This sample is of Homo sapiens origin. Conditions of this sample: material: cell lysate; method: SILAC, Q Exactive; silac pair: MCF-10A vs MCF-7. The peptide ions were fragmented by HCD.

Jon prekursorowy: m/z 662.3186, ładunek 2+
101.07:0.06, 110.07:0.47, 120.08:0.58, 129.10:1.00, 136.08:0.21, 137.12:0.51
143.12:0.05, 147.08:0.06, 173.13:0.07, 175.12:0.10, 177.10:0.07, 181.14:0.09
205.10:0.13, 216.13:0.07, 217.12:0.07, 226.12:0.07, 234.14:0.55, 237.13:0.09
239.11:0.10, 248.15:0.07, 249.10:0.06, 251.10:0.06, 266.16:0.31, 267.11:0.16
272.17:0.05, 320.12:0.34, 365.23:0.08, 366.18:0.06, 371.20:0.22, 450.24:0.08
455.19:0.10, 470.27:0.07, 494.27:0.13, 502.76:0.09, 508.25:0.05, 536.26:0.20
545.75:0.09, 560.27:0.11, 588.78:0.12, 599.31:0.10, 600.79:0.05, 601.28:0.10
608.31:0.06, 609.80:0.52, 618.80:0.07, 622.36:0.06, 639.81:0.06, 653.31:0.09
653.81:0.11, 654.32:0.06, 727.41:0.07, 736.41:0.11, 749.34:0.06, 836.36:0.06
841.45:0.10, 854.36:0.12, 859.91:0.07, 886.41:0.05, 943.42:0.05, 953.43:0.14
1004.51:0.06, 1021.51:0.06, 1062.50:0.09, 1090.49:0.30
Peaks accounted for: 234.14 y2+, 371.20 y3+, 470.27 y4+, 599.31 y5+, 727.41 y6+, 841.45 y7+, 1004.51 y8+, 502.76 y8++, 560.27 y9++, 588.78 y10++, 205.10 b2+, 320.12 b3+, 854.36 b7+, 953.43 b8+, 1090.49 b9+, 545.75 b9++, 609.80 b10++, 216.13 y2-H2O+, 217.12 y2-NH3+, 836.36 b7-H2O+, 600.79 b10-H2O++, 601.28 b10-NH3++, 177.10 a2+, 1062.50 a9+, 653.31 precursor-H2O++, 653.81 precursor-NH3++, 237.13 internal VH, 266.16 internal HK, 365.23 internal VHK, 366.18 internal EVH, 494.27 internal KEVH, 110.07 immonium H, 120.08 immonium F, 136.08 immonium Y
Best hit: FGDYNKEVHKS 0.99
PTMs: none; Molecular formula: C59H86N16O19; Theoretical neutral mass: 1322.6255 Da; Precursor error: -2.2 ppm; From protein: Ezrin (EZR, P15311)